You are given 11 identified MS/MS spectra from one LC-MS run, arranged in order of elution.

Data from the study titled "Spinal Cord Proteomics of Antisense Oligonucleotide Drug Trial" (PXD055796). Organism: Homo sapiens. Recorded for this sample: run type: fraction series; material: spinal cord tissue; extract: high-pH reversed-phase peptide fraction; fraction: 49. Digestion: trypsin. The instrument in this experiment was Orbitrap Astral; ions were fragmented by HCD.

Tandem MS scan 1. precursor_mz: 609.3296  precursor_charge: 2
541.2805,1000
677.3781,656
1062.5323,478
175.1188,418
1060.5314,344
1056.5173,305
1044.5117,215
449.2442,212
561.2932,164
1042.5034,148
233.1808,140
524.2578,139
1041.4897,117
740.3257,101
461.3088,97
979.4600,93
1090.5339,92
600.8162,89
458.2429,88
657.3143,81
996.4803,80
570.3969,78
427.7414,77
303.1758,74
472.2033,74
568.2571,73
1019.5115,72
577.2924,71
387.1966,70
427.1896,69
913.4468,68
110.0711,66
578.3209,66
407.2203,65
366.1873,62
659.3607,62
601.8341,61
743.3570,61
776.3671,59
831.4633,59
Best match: [TMTpro]-GVTDHTQR (90%)
Precursor mass error: -3.2 ppm
Peak assignments: y4 = 541.2805 | b4 = 677.3781 | y1 = 175.1188 | b6-H2O++ = 449.2442 | y4-NH3 = 524.2578 | y6-NH3 = 740.3257 | b2 = 461.3088 | precursor-NH3++ = 600.8162 | b6++ = 458.2429 | y2 = 303.1758 | y3-NH3 = 387.1966 | imm H = 110.0711 | b4-H2O = 659.3607

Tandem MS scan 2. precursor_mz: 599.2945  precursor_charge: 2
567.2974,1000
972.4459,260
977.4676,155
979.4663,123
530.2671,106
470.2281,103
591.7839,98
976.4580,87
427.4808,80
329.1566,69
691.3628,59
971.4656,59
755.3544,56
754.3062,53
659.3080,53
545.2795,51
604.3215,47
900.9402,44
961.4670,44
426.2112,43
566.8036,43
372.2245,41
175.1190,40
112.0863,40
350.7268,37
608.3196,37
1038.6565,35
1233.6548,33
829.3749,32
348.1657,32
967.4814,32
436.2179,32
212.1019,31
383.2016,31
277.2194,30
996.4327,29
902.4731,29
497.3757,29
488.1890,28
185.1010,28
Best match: [TMTpro]-M[Oxidation]SESPNGR (90%)
Precursor mass error: -3.0 ppm
Peak assignments: precursor-CH4SO++ = 567.2974 | y5 = 530.2671 | y3-NH3 = 329.1566 | b4-CH4SO = 691.3628 | b4 = 755.3544 | y6 = 659.3080 | b3-CH4SO = 604.3215 | y4-NH3 = 426.2112 | y1 = 175.1190 | imm R-NH3 = 112.0863

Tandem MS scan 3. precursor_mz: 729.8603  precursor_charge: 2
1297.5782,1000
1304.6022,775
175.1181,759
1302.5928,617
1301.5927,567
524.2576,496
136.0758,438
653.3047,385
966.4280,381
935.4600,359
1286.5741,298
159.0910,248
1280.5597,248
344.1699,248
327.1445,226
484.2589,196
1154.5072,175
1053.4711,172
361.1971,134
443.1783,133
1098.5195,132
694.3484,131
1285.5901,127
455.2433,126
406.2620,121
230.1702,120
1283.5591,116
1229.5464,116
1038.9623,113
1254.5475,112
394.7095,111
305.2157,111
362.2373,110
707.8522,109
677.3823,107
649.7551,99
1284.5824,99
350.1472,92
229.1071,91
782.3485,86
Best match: [TMTpro]-TSPSEEYWR (99%)
Precursor mass error: -3.5 ppm
Peak assignments: y1 = 175.1181 | y3 = 524.2576 | imm Y = 136.0758 | y4 = 653.3047 | y7 = 966.4280 | b6 = 935.4600 | imm W = 159.0910 | y2-NH3 = 344.1699 | y8 = 1053.4711 | y2 = 361.1971 | int(PSEE) = 443.1783 | b7 = 1098.5195 | b8 M+1 = 1285.5901 | b1 = 406.2620 | whole tag = 305.2157 | b4 = 677.3823 | b8 = 1284.5824 | int(YW) = 350.1472 | y5 = 782.3485

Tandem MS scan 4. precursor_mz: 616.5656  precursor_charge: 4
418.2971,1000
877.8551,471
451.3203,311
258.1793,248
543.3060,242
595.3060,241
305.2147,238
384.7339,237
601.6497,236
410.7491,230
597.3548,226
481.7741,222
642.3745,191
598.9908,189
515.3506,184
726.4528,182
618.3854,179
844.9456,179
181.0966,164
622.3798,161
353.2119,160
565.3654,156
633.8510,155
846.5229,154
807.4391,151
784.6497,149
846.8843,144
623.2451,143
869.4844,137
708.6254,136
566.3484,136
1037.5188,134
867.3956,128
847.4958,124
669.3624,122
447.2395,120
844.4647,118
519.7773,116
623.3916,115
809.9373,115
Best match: [TMTpro]-LPPNTNDEVDEDPTGNK[TMTpro] (90%)
Precursor mass error: -3.6 ppm
Peak assignments: b1 = 418.2971 | y1 = 451.3203 | whole tag = 305.2147 | y5++ = 410.7491 | b2 = 515.3506 | b4 = 726.4528 | y3 = 622.3798 | y4-H2O++ = 353.2119 | y2 = 565.3654

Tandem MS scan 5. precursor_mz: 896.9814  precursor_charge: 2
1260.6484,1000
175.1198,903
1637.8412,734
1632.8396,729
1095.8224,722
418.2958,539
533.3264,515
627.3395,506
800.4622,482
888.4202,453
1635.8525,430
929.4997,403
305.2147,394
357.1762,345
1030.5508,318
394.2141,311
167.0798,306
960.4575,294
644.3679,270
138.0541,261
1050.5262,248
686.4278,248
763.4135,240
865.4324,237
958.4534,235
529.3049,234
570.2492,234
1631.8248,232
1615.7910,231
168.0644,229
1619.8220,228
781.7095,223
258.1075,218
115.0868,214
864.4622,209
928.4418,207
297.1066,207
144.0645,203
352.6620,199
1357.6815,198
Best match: [TMTpro]-LDTETEGVPSTAIR (99%)
Precursor mass error: -3.1 ppm
Peak assignments: y12 = 1260.6484 | y1 = 175.1198 | b1 = 418.2958 | b2 = 533.3264 | y6-NH3 = 627.3395 | y8 = 800.4622 | y9 = 929.4997 | whole tag = 305.2147 | int(PSTA) = 357.1762 | y10 = 1030.5508 | y6 = 644.3679 | b7 = 1050.5262 | b4 = 763.4135 | y5-H2O = 529.3049 | b5 = 864.4622 | y13-H2O = 1357.6815

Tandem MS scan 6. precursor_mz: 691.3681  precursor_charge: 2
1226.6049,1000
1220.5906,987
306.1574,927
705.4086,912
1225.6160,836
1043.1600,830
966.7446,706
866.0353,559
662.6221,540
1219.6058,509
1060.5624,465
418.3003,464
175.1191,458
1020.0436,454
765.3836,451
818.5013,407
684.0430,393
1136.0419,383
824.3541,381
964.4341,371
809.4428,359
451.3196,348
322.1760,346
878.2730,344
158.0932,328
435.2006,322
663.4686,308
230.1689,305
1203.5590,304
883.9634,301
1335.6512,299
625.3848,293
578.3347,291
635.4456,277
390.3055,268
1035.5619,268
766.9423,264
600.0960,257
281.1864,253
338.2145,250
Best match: [TMTpro]-ITGELEEMR (99%)
Precursor mass error: -2.0 ppm
Peak assignments: y2 = 306.1574 | b4 = 705.4086 | b1 = 418.3003 | y1 = 175.1191 | b5 = 818.5013 | y8 = 964.4341 | y1-NH3 = 158.0932 | y3 = 435.2006 | a1 = 390.3055

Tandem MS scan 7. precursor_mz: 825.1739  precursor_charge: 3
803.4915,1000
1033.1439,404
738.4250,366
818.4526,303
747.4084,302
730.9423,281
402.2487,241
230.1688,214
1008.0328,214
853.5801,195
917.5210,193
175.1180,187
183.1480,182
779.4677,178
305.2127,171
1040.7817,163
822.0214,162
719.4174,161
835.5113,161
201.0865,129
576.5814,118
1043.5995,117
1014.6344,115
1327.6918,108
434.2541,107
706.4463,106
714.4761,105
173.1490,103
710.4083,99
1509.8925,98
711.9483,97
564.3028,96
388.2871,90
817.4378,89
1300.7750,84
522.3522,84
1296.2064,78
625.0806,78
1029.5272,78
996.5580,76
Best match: [TMTpro]-AQGWAPLK[TMTpro]PLPPSAK[TMTpro] (99%)
Precursor mass error: -1.6 ppm
Peak assignments: y5 = 803.4915 | b5 = 818.4526 | b4 = 747.4084 | b8++ = 730.9423 | y5++ = 402.2487 | int(PLK[TMTpro]PL) = 853.5801 | b9++ = 779.4677 | whole tag = 305.2127 | a4 = 719.4174 | y4 = 706.4463 | int(APLK[TMTpro]) = 714.4761 | y2 = 522.3522

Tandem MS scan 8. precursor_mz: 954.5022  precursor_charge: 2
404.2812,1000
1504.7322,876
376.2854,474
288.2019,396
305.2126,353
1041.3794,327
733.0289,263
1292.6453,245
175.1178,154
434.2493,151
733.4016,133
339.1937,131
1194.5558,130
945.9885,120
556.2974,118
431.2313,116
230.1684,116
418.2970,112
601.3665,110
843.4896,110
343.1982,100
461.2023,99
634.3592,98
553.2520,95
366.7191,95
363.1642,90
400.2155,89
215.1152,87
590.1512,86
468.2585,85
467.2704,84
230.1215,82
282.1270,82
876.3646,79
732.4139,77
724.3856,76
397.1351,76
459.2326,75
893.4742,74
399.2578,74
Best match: [TMTpro]-VPDNYGDEIAIELR (99%)
Precursor mass error: -3.3 ppm
Peak assignments: b1 = 404.2812 | y13 = 1504.7322 | a1 = 376.2854 | y2 = 288.2019 | whole tag = 305.2126 | y11 = 1292.6453 | y1 = 175.1178 | b8 = 1194.5558 | precursor-NH3++ = 945.9885 | y5 = 601.3665 | y7 = 843.4896 | y3-NH3 = 400.2155 | b5 = 893.4742

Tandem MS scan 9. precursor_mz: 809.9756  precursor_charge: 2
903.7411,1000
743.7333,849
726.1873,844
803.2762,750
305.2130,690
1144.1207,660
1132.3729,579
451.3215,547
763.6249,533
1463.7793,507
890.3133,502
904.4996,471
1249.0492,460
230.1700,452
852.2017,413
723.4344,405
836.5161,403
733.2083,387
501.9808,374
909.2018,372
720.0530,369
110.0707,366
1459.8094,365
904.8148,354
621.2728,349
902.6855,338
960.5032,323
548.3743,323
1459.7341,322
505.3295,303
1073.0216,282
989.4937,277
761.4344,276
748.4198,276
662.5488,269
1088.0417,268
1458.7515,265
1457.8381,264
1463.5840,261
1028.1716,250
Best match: [TMTpro]-LSAFLSNMK[TMTpro] (90%)
Precursor mass error: -2.7 ppm
Peak assignments: whole tag = 305.2130 | y1 = 451.3215 | b4 = 723.4344 | b5 = 836.5161 | a3 = 548.3743 | b2 = 505.3295

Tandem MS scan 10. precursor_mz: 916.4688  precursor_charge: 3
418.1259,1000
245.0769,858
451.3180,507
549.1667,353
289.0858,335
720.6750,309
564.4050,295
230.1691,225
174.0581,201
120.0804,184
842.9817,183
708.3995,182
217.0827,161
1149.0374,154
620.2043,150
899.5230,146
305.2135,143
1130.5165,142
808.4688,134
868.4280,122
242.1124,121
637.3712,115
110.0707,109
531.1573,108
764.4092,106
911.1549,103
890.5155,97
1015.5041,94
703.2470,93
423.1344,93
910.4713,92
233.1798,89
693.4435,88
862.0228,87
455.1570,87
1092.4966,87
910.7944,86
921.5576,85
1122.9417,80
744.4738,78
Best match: [Acetyl]-MDEMATTQISK[TMTpro]DELDELK[TMTpro] (99%)
Precursor mass error: -2.0 ppm
Peak assignments: b3 = 418.1259 | int(DE) = 245.0769 | y1 = 451.3180 | b4 = 549.1667 | b2 = 289.0858 | y2 = 564.4050 | b1 = 174.0581 | y9++ = 842.9817 | int(DE-CO) = 217.0827 | b17++ = 1149.0374 | b5 = 620.2043 | y10++ = 899.5230 | whole tag = 305.2135 | y4 = 808.4688 | b4-H2O = 531.1573 | int(SK[TMTpro]DE) = 764.4092 | y10-H2O++ = 890.5155 | b6-H2O = 703.2470 | precursor-H2O+++ = 910.4713 | y3 = 693.4435 | b16++ = 1092.4966 | precursor-NH3+++ = 910.7944 | y5 = 921.5576

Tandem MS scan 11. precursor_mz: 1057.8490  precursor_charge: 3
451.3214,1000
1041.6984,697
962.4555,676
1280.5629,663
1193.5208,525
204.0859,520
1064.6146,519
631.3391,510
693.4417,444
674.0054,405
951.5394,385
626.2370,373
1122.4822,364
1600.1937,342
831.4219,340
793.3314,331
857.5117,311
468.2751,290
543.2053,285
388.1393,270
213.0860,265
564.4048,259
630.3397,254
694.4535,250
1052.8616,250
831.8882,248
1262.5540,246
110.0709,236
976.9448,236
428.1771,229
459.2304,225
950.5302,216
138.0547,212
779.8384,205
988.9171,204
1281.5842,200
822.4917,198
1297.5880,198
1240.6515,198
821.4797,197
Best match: [TMTpro]-YYAEMC[Carbamidomethyl]ASPDQSDTALLEEELK[TMTpro] (99%)
Precursor mass error: -1.0 ppm
Peak assignments: y1 = 451.3214 | b5 = 962.4555 | b8 = 1280.5629 | b7 = 1193.5208 | y6 = 1064.6146 | b2 = 631.3391 | y3 = 693.4417 | y5 = 951.5394 | b6 = 1122.4822 | b4 = 831.4219 | b1 = 468.2751 | int(PDQSD) = 543.2053 | int(PD) = 213.0860 | y2 = 564.4048 | b8-H2O = 1262.5540 | int(SPDQ) = 428.1771 | y4 = 822.4917